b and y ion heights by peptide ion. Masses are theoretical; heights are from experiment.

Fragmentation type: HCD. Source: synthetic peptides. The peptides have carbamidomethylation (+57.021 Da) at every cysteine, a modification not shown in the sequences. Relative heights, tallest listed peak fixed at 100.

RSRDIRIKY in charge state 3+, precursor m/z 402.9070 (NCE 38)
182.081;77 y1 / 200.624;23 b3 2+ /
244.140;11 b2 / 258.138;100 b4 2+ /
310.176;20 y2 / 314.680;14 b5 2+ /
346.726;20 y5 2+ / 392.730;11 b6 2+ /
400.242;7 b3 / 449.272;39 b7 2+ /
482.290;7 y7 2+ / 513.320;5 b8 2+ /
515.268;9 b4 / 525.806;5 y8 2+ /
579.361;9 y4 / 628.353;11 b5 /
692.445;32 y5 / 807.472;7 y6

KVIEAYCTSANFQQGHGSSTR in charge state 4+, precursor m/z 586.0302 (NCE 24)
175.119;6 y1 / 228.171;3 b2 /
341.255;7 b3 / 351.170;3 y7 2+ /
352.703;9 b6 2+ / 368.844;5 y10 3+ /
406.859;6 y11 3+ / 415.199;3 y8 2+ /
432.718;9 b7 2+ / 450.231;3 y4 /
459.548;4 y13 3+ / 470.297;6 b4 /
479.228;13 y9 2+ / 483.242;4 b8 2+ /
493.231;11 y14 3+ / 507.252;7 y5 /
541.334;44 b5 / 546.574;15 y15 3+ /
552.763;47 y10 2+ / 600.929;6 y16 3+ /
609.784;95 y11 2+ / 644.311;5 y6 /
645.303;81 y12 2+ / 688.819;92 y13 2+ /
689.318;67 b19 3+ / 701.333;12 y7 /
704.398;53 b6 / 739.343;100 y14 2+ /
819.358;20 y15 2+ / 829.391;8 y8 /
864.428;12 b7 / 957.450;4 y9 /
965.476;7 b8 / 1052.508;4 b9

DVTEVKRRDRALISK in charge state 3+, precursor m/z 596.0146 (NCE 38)
147.113;100 y1 / 215.103;78 b2 /
234.145;78 y2 / 316.150;17 b3 /
492.783;17 b8 2+ / 531.350;6 y5 /
550.296;50 b9 2+ / 557.844;11 y9 2+ /
671.425;22 y11 2+ / 687.451;39 y6 /
720.408;22 b12 2+ / 735.947;22 y12 2+ /
776.950;22 b13 2+ / 786.471;83 y13 2+ /
802.478;17 y7 / 820.466;22 b14 2+

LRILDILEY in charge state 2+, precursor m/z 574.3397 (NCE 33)
182.081;57 y1 / 270.192;2 b2 /
306.197;1 b5 2+ / 311.124;6 y2 /
362.739;2 b6 2+ / 383.277;2 b3 /
424.208;1 y3 / 496.361;5 b4 /
611.388;79 b5 / 724.472;100 b6 /
837.556;86 b7 / 966.598;64 b8

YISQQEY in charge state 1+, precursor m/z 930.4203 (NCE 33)
182.081;98 y1 / 277.155;100 b2 /
311.124;11 y2 / 364.187;28 b3 /
439.182;31 y3 / 492.245;19 b4 /
620.304;24 b5 / 749.346;7 b6

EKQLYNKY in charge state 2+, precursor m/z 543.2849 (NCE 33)
182.081;69 y1 / 258.145;33 b2 /
294.145;2 y4 2+ / 310.176;100 y2 /
386.203;76 b3 / 424.219;83 y3 /
452.748;21 b7 2+ / 478.764;38 y7 2+ /
499.287;21 b4 / 587.282;88 y4 /
662.351;14 b5 / 700.366;74 y5 /
776.394;21 b6 / 828.425;62 y6 /
904.489;14 b7 / 956.520;5 y7

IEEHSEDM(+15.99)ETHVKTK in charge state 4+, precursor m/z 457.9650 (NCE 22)
243.134;7 b2 / 255.121;2 b4 2+ /
357.219;6 y6 2+ / 363.159;1 b6 2+ /
420.672;1 b7 2+ / 440.875;4 y11 3+ /
452.179;1 b11 3+ / 475.324;2 y4 /
486.561;4 y12 3+ / 495.258;3 y8 2+ /
509.235;2 b4 / 529.575;34 y13 3+ /
552.771;4 y9 2+ / 558.711;2 b9 2+ /
561.582;2 b14 3+ / 572.590;100 y14 3+ /
612.383;1 y5 / 617.293;2 y10 2+ /
660.809;6 y11 2+ / 729.338;1 y12 2+

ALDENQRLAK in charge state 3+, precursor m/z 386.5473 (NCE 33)
147.113;72 y1 / 185.128;33 b2 /
218.150;37 y2 / 300.155;3 b3 /
308.200;4 y5 2+ / 331.234;11 y3 /
365.222;30 y6 2+ / 429.743;39 y7 2+ /
487.257;93 y8 2+ / 487.335;26 y4 /
543.799;18 y9 2+ / 615.394;43 y5 /
729.437;100 y6 / 827.401;33 b7 /
858.479;25 y7 / 940.485;5 b8 /
973.506;24 y8

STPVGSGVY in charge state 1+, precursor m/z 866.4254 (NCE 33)
182.081;6 y1 / 189.087;6 b2 /
281.150;5 y2 / 286.140;8 b3 /
385.208;5 b4 / 442.230;5 b5 /
482.225;10 y5 / 586.283;6 b7 /
678.346;100 y7 / 685.352;6 b8

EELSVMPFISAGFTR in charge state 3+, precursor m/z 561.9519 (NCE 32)
175.119;8 y1 / 259.092;15 b2 /
372.177;7 b3 / 423.235;5 y3 /
459.209;3 b4 / 480.257;53 y4 /
498.269;18 y9 2+ / 551.294;32 y5 /
558.277;10 b5 / 563.789;3 y10 2+ /
638.326;100 y6 / 689.317;18 b6 /
751.410;36 y7 / 786.370;5 b7 /
898.478;14 y8 / 933.439;5 b8 /
995.531;25 y9

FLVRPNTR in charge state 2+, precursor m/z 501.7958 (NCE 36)
175.119;69 y1 / 261.160;73 b2 /
322.185;7 y5 2+ / 371.720;8 y6 2+ /
428.262;14 y7 2+ / 487.262;100 y4 /
516.329;14 b4 / 727.425;11 b6 /
828.473;8 b7

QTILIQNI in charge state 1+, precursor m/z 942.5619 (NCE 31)
230.114;56 b2 / 246.145;17 y2 /
343.198;100 b3 / 374.203;22 y3 /
456.282;91 b4 / 569.366;27 b5

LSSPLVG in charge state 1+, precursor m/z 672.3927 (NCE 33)
175.108;10 y2 / 288.155;10 b3 /
288.192;12 y3 / 385.245;100 y4 /
472.277;26 y5 / 498.292;27 b5 /
597.361;8 b6

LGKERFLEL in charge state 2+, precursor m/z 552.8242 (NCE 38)
132.102;34 y1 / 171.113;9 b2 /
261.145;2 y2 / 292.679;5 b5 2+ /
299.208;2 b3 / 366.214;14 b6 2+ /
422.756;5 b7 2+ / 428.250;6 b4 /
467.771;8 y7 2+ / 487.277;11 b8 2+ /
496.282;14 y8 2+ / 521.297;1 y4 /
584.352;16 b5 / 677.398;21 y5 /
731.420;50 b6 / 806.441;58 y6 /
844.504;19 b7 / 934.536;25 y7 /
973.547;26 b8 / 991.557;100 y8